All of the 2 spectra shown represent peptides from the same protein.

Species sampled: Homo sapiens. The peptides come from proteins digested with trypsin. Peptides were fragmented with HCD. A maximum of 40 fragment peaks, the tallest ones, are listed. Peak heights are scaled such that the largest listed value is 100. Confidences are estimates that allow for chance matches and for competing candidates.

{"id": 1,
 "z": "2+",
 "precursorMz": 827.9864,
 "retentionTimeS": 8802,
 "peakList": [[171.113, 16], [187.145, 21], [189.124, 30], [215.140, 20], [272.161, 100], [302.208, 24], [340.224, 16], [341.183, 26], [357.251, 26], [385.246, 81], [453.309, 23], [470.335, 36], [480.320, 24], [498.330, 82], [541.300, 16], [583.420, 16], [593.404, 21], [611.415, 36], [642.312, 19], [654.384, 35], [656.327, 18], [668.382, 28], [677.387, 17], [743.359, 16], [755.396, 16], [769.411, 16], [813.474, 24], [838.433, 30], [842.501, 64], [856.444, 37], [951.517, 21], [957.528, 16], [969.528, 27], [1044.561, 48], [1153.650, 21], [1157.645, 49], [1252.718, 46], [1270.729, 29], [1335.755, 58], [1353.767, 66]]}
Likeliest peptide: TGLLLLSDPDKVTIGL
Confidence in the match: secure
Interpreted peaks:
y2-H2O 171.113
internal-TI-CO 187.145
y2 189.124
internal-TI 215.140
b3 272.161
y3 302.208
internal-PDK 341.183
a4 357.251
b4 385.246
a5 470.335
b5-H2O 480.320
b5 498.330
internal-PDKVT 541.300
a6 583.420
b6-H2O 593.404
b6 611.415
internal-PDKVTI 654.384
b13-H2O(2+) 668.382
b13(2+) 677.387
b8 813.474
y8 842.501
y9 957.528
y10 1044.561
b11 1153.650
y11 1157.645
b12 1252.718
y12 1270.729
b13-H2O 1335.755
b13 1353.767

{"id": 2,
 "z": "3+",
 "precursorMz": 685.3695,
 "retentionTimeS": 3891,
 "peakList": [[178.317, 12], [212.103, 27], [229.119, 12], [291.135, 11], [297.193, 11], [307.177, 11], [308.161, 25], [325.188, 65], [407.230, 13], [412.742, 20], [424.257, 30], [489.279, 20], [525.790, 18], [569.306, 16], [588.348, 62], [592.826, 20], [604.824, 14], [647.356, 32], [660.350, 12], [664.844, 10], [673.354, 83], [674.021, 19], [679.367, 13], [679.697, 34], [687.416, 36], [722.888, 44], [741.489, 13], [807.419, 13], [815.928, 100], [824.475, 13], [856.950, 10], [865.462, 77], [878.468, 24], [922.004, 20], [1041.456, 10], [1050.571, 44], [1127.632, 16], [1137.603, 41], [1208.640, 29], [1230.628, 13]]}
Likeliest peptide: NPLVWVHASPEHVVVTRN
Confidence in the match: secure
Interpreted peaks:
b2 212.103
a3 297.193
b3-H2O 307.177
b3-NH3 308.161
b3 325.188
b4-NH3 407.230
y7(2+) 412.742
b4 424.257
y4 489.279
y9(2+) 525.790
y10(2+) 569.306
y5 588.348
y11(2+) 604.824
y17(3+) 647.356
y12-NH3(2+) 664.844
y12(2+) 673.354
precursor-H2O(3+) 679.367
precursor-NH3(3+) 679.697
y6 687.416
y13(2+) 722.888
y14-NH3(2+) 807.419
y14(2+) 815.928
y7 824.475
y15-NH3(2+) 856.950
y15(2+) 865.462
y16(2+) 922.004
y9 1050.571
y10 1137.603
y11 1208.640
b11 1230.628

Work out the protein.
Inter-alpha-trypsin inhibitor heavy chain H4 (ITIH4, Q14624).

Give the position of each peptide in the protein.
NPLVWVHASPEHVVVTRN (789-806), TGLLLLSDPDKVTIGL (832-847).

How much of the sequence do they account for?
The peptides cover 34 of the 930 residues, i.e. 4%.